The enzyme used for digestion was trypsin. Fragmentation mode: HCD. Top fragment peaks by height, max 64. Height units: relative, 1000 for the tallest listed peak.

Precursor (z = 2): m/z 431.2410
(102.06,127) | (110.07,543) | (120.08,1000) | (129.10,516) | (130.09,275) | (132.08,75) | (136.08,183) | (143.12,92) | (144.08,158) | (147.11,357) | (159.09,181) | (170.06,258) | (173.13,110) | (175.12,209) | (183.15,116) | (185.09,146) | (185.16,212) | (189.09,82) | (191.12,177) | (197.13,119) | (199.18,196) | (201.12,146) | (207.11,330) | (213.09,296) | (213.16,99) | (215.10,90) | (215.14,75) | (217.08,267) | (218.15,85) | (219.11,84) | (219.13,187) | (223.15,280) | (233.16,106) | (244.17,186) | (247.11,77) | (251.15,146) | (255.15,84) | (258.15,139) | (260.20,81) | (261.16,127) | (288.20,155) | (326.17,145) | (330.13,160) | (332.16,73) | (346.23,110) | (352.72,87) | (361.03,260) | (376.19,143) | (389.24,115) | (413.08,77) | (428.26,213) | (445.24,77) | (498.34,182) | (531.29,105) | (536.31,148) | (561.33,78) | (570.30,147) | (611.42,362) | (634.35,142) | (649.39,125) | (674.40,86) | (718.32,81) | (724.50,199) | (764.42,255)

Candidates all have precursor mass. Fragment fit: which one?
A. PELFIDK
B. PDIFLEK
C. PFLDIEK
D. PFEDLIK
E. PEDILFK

B; PDIFLEK.

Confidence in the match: 98%
Assigned peaks: y1 at 147.11, y3 at 389.24, y4 at 536.31, y5 at 649.39, y6 at 764.42, b2 at 213.09, b3 at 326.17, y1-H2O at 129.10, y1-NH3 at 130.09, y2-H2O at 258.15, a2 at 185.09, int(DIF) at 376.19, immonium E at 102.06, immonium F at 120.08